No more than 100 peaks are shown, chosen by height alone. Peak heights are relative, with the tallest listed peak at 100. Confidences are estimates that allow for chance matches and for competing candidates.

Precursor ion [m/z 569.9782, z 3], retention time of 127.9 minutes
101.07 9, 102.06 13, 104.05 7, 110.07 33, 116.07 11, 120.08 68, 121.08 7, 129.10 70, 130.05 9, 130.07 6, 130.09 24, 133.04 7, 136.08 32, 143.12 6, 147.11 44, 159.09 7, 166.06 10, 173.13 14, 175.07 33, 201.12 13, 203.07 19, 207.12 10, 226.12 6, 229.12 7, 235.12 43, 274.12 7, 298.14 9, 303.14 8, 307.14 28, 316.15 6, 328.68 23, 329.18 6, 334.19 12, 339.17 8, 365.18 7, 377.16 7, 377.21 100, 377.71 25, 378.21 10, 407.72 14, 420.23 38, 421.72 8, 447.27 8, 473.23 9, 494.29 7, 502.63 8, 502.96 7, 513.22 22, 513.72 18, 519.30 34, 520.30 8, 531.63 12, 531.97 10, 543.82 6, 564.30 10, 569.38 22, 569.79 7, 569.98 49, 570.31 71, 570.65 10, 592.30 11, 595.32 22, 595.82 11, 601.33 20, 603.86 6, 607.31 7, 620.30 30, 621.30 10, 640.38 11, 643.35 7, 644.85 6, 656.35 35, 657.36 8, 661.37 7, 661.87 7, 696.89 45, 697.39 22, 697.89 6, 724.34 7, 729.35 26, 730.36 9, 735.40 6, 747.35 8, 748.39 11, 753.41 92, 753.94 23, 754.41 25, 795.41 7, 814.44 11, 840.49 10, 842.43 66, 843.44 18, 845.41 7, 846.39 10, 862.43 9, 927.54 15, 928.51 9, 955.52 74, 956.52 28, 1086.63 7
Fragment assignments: 110.07 is imm H | 129.10 is y1-H2O | 130.09 is y1-NH3 | 133.04 is imm C(cam) | 147.11 is y1 | 173.13 is internal-SL-CO | 175.07 is a2 | 201.12 is internal-SL | 203.07 is b2 | 207.12 is internal-PH-CO | 235.12 is internal-PH | 274.12 is internal-LC[Carbamidomethyl] | 298.14 is b3-H2O | 307.14 is y2 | 316.15 is b3 | 328.68 is y5++ | 329.18 is y5++ isotope | 334.19 is internal-PHV | 365.18 is b7++ | 377.21 is y6++ | 377.71 is y6++ isotope | 378.21 is y6++ 2nd isotope | 420.23 is y3 | 421.72 is b8++ | 447.27 is internal-LPHV | 502.63 is y13+++ | 502.96 is y13+++ isotope | 519.30 is y4 | 520.30 is y4 isotope | 531.63 is y14+++ | 531.97 is y14+++ isotope | 564.30 is parent-NH3+++ | 569.98 is parent+++ | 570.31 is parent+++ isotope | 570.65 is parent+++ 2nd isotope | 595.32 is b11++ | 595.82 is b11++ isotope | 603.86 is y10++ | 644.85 is b12++ | 656.35 is y5 | 657.36 is y5 isotope | 661.37 is y11++ | 661.87 is y11++ isotope | 696.89 is y12++ | 697.39 is y12++ isotope | 697.89 is y12++ 2nd isotope | 729.35 is b7 | 730.36 is b7 isotope | 753.41 is y6 | 754.41 is y6 isotope | 814.44 is a8 | 842.43 is b8 | 843.44 is b8 isotope | 955.52 is b9 | 956.52 is b9 isotope
Candidate: DSLADRALLPHVLC[Carbamidomethyl]K
Confidence: 99%
Other contenders: none found
Mods: carbamidomethylation on C14
Monoisotopic mass: 1706.9138 Da
Precursor mass error: -0.6 ppm
Share of listed intensity explained: 71%
Bond coverage: 13 of 14
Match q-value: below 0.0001
Protein: Heterogeneous nuclear ribonucleoprotein U-like protein 2 (HNRNPUL2, Q1KMD3)
Residues: 392-406
Species: Homo sapiens
Residues whose order the peaks leave open: R6-A7

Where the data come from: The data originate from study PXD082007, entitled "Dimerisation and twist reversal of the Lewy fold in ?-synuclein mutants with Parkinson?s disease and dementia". Organism of origin: Homo sapiens. Sample details: material: brain; extract: sarkosyl-insoluble fraction; clinical group: Parkinson's disease; method: label-free LC-MS/MS, Q Exactive Plus. The protein sample was treated with trypsin for digestion. Peptide fragmentation: HCD.